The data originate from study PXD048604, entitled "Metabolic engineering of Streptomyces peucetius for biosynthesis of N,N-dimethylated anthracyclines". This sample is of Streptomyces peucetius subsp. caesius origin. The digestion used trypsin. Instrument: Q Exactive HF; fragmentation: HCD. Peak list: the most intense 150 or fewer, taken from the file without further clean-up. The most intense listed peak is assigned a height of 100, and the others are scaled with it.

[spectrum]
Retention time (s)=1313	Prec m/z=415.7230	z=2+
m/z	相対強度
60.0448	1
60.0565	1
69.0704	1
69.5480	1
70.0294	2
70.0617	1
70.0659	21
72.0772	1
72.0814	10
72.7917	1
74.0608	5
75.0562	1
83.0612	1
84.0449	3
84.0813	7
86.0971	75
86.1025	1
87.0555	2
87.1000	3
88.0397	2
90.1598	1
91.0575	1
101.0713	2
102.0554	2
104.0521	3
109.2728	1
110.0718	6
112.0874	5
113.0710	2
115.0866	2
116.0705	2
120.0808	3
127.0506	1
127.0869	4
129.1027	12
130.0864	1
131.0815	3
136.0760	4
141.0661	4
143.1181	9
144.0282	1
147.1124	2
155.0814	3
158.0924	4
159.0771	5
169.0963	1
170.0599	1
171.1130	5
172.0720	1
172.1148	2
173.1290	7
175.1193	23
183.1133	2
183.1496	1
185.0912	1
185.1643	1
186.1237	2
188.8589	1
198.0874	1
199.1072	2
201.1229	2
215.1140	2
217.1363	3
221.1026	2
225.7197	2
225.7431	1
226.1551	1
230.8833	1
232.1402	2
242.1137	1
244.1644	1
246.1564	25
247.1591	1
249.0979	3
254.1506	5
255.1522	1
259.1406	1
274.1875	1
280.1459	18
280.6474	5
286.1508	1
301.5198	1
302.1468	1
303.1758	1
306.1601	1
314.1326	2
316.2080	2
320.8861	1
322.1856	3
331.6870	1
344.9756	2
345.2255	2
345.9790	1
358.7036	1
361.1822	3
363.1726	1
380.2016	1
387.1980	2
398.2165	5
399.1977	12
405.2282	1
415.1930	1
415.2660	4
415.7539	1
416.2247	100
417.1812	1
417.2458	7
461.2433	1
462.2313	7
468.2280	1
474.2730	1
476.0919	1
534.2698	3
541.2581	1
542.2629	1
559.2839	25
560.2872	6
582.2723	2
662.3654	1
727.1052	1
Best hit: ASLPTDAR
Estimated confidence: high
Other contenders: none
Molecular formula: C34H59N11O13
Cleavages seen: 7 of 7
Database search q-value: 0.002
Observed mass: 829.431 Da
Peak annotations: y1 175.12, y2 246.16, y3 361.18, y4 462.23, y5 559.28, y5 2+ 280.15, y7 2+ 380.20, b2 159.08, y1-NH3 158.09, y5-NH3 542.26, b2-H2O 141.07, b3-H2O 254.15, a2 131.08, a3 244.16, internal PT-CO 171.11, internal SL-CO 173.13, internal SL-H2O 183.11, internal PT 199.11, internal SL 201.12, internal PTD 314.13, Imm-S 60.04, Imm-P 70.07, Imm-T 74.06, Imm-L/I 86.10, Imm-D 88.04, Imm-R-NH3 112.09, Imm-L/I isotope 87.10, internal PT-CO isotope 172.11, y2 isotope 247.16, b3-H2O isotope 255.15, y5 2+ isotope 280.65, y5 isotope 560.29